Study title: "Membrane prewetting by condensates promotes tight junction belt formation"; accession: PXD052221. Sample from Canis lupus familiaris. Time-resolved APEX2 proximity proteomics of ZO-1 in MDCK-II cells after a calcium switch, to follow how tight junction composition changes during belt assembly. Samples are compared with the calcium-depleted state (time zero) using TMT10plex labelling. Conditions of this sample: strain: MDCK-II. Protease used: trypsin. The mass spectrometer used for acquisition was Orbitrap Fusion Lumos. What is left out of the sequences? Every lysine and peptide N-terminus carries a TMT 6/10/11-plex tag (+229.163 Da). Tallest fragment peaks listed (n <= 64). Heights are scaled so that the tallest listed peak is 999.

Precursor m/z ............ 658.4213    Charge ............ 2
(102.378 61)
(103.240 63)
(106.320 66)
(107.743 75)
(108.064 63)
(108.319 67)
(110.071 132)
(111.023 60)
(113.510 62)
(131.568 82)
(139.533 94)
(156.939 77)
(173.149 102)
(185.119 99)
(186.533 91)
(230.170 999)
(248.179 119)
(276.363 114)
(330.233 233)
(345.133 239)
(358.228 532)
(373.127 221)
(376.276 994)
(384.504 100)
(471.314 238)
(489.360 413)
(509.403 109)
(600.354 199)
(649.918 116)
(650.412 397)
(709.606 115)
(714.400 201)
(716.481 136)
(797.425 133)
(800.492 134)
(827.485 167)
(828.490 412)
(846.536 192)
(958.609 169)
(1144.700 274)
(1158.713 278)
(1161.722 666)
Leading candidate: QLENILK
Match confidence: leaning
Alternatives: QLENLLK, doubtful
The I/L forms fit the peaks equally well.
Fragment annotation, taking the likeliest candidate: 376.276 [y1 +K], 489.360 [y2 +L], 716.481 [y4 +NI], 958.609 [y6 +LE], 358.228 [b1 +Q], 471.314 [b2 +L], 600.354 [b3 +E], 714.400 [b4 +N], 827.485 [b5 +I], 828.490 [y5-NH3], 330.233 [a1], 649.918 [precursor-NH3^2], 230.170 [whole tag]